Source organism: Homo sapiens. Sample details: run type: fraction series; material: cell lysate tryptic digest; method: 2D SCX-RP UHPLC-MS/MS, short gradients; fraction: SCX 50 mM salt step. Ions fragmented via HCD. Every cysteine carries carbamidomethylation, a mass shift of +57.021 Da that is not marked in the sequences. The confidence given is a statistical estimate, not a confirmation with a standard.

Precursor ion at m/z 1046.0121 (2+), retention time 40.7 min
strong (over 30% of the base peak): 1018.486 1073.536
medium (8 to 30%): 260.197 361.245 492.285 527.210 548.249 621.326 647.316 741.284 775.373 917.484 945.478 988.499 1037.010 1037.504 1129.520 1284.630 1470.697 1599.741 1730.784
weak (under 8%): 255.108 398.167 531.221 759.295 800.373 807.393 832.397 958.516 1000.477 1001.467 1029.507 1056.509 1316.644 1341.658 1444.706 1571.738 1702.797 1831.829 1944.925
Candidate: DRFEVQGLQPNGEEMTLK (99%)
Modified residues: none; Molecular formula: C89H143N25O31S; Theoretical neutral mass: 2090.0103 Da; Mass error: -0.3 ppm; Intensity explained: 95%; From protein: Ubiquitin-like modifier-activating enzyme 1 (UBA1, P22314); Residues: 956-973; Protein's organism: Homo sapiens; Order taken from the database: R2-E4, P10-N11
Interpreted peaks: 1073.536 (b_9), 1018.486 (y_9), 1037.504 (p-17^2), 945.478 (b_8), 988.499 (y_17^2), 775.373 (b_6), 260.197 (y_2), 1599.741 (b_14), 361.245 (y_3), 492.285 (y_4), 1470.697 (b_13), 1037.010 (p-18^2), 527.210 (int. PNGEE), 548.249 (b_4), 647.316 (b_5), 621.326 (y_5), 1284.630 (b_11), 1129.520 (y_10-17), 917.484 (a_8), 1730.784 (b_15), 807.393 (y_7), 398.167 (int. PNGE), 1831.829 (b_16), 1316.644 (y_12), 832.397 (b_7), 1944.925 (b_17), 1001.467 (y_9-17), 1000.477 (y_9-18), 800.373 (b_14^2), 255.108 (b_2-17), 1056.509 (b_9-17), 1571.738 (a_14), 1444.706 (y_13), 1341.658 (b_12), 531.221 (b_4-17)